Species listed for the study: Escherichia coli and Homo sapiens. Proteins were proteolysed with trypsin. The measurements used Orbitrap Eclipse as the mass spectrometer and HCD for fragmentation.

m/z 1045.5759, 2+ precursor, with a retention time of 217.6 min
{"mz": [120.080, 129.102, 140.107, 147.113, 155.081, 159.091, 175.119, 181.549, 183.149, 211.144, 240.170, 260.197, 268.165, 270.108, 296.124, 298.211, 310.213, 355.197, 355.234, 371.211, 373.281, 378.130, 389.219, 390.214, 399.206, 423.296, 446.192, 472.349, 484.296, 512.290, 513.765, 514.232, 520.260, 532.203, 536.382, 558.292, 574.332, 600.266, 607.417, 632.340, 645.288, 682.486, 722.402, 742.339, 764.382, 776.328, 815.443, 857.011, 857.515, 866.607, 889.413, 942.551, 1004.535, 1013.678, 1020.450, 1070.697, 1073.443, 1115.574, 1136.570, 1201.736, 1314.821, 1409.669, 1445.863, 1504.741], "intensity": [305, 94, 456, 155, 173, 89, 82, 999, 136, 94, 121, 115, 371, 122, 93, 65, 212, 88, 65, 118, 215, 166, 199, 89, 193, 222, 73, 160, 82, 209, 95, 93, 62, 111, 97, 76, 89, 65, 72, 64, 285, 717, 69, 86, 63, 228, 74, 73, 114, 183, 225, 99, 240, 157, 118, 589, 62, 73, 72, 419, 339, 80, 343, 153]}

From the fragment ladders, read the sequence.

Precursor m/z 1045.5759, charge 2+, neutral mass 2089.137 Da.

Stepping through the y ions from the C-terminus, beginning from water plus a proton (19.018):
y1 147.113: +128.095 = K
y2 260.197: +113.084 = L/I
y3 373.281: +113.084 = L/I
y4 472.349: +99.068 = V
y6 682.486: +210.137 = a gap that fits L/I + P (order open)
y? 866.607: +184.121 = a gap that fits A + L/I (order open)
y? 1013.678: +147.071 = F
y? 1070.697: +57.019 = G
y? 1201.736: +131.039 = M
y? 1314.821: +113.085 = L/I
y? 1445.863: +131.042 = M
From the final y ion to the full peptide (MH+): 644.28 = a gap, left open

Reading the b ions from the N-terminus, with a proton (1.007) as the start:
b? 378.130: +377.123 = a gap, left open
b? 532.203: +154.073 = a gap that fits G + P (order open)
b? 645.288: +113.085 = L/I
b? 776.328: +131.040 = M
b? 889.413: +113.085 = L/I
b? 1020.450: +131.037 = M

The steps fix {377.123}{154.073}LMLMGF{184.121}{210.137}VLLK, where a mass stands for residues that they leave open. Read L as L or I.

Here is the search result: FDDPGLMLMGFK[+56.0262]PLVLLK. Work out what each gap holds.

Gap 377.123 -> FDD (377.122)
Gap 154.073 -> PG (154.074)
Gap 184.121 -> K[+56.0262] (184.121)
Gap 210.137 -> PL (210.137)
Calculated mass 2089.136 Da; observed 2089.137 Da.

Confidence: very likely
Interpreted peaks: 120.08 -> imm. F | 129.10 -> y1-H2O | 147.11 -> y1 | 155.08 -> int(PG) | 183.15 -> int(PL-CO) | 211.14 -> int(PL) | 260.20 -> y2 | 268.17 -> int(PGL) | 270.11 -> int(DPG) | 310.21 -> int(PLV) | 373.28 -> y3 | 378.13 -> b3 | 389.22 -> int(GFK[+56.0262]) | 399.21 -> int(PGLM) | 423.30 -> int(PLVL) | 472.35 -> y4 | 512.29 -> int(PGLML) | 520.26 -> int(MGFK[+56.0262]) | 532.20 -> b5 | 536.38 -> int(PLVLL) | 645.29 -> b6 | 682.49 -> y6 | 776.33 -> b7 | 857.01 -> y15^2 | 857.52 -> y15^2 13C | 866.61 -> y7 | 889.41 -> b8 | 1013.68 -> y8 | 1020.45 -> b9 | 1070.70 -> y9 | 1201.74 -> y10 | 1314.82 -> y11 | 1445.86 -> y12